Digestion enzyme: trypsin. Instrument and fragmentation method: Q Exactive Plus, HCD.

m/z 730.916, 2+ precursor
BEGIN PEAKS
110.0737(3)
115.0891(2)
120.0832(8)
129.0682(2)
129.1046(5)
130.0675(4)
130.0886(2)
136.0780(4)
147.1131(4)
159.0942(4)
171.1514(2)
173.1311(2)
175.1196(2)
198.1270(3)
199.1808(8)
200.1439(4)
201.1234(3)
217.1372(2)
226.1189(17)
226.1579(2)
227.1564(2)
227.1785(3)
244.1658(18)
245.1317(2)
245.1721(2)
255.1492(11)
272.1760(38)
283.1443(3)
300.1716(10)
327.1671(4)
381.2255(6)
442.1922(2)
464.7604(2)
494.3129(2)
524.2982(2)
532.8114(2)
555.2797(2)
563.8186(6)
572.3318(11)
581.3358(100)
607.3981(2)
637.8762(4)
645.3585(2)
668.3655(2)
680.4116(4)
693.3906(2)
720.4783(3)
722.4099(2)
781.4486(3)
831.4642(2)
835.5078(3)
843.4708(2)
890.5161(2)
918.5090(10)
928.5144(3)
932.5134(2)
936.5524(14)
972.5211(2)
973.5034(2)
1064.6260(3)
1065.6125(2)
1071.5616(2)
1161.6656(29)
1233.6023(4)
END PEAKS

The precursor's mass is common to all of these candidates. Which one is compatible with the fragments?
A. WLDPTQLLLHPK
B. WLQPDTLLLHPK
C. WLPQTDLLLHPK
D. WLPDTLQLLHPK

C
Matches (b and y ions) = 10 for A, 11 for B, 13 for C and 11 for D.

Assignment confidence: 0.99
Annotation:
- 581.34: y10++
- 272.18: a2
- 1161.67: y10
- 244.17: y2
- 226.12: int. PQ
- 936.55: y8
- 572.33: y10-H2O++
- 300.17: b2
- 381.23: y3
- 159.09: immonium W
- 327.17: int. PQT
- 637.88: y11++
- 147.11: y1
- 835.51: y7
- 720.48: y6
- 110.07: immonium H
- 607.40: y5
- 494.31: y4
- 442.19: int. PQTD
- 722.41: prec-NH3++
- 668.37: int. PQTDLL
- 532.81: y9++
- 524.30: y9-NH3++
- 226.16: y2-H2O
- 555.28: int. PQTDL
- 130.09: y1-NH3